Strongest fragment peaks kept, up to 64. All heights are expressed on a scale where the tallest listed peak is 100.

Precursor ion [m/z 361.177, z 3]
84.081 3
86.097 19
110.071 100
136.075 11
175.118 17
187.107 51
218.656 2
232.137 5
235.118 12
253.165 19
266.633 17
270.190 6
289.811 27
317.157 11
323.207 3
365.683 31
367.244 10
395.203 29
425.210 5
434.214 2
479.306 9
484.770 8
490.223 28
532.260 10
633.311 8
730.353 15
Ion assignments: imm H = 110.07, imm Y = 136.08, y1 = 175.12, a2 = 187.11, y2 = 232.14, int. HP = 235.12, y4²⁺ = 266.63, y7³⁺ = 289.81, y5²⁺ = 317.16, y6²⁺ = 365.68, y3 = 395.20, y7-H2O²⁺ = 425.21, y7²⁺ = 434.21, y4 = 532.26, y5 = 633.31, y6 = 730.35
Proposed peptide: DVHPTHYGR - firm, 99%
Modified residues: none; Explained intensity: 77%; Backbone bonds with an ion: 7 of 8; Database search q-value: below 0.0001; Taxon: Pseudomonas putida; Observed mass: 1080.509 Da

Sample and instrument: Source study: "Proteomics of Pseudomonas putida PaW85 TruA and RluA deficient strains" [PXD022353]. The sample originates from Pseudomonas putida KT2440. The sample: strain: PaW85 (KT2440 isogenic); material: whole cells; genotype: rluA deletion; medium: M9 glucose + casamino acids; time: mid-log phase. Protease: trypsin. Instrument = LTQ Orbitrap XL.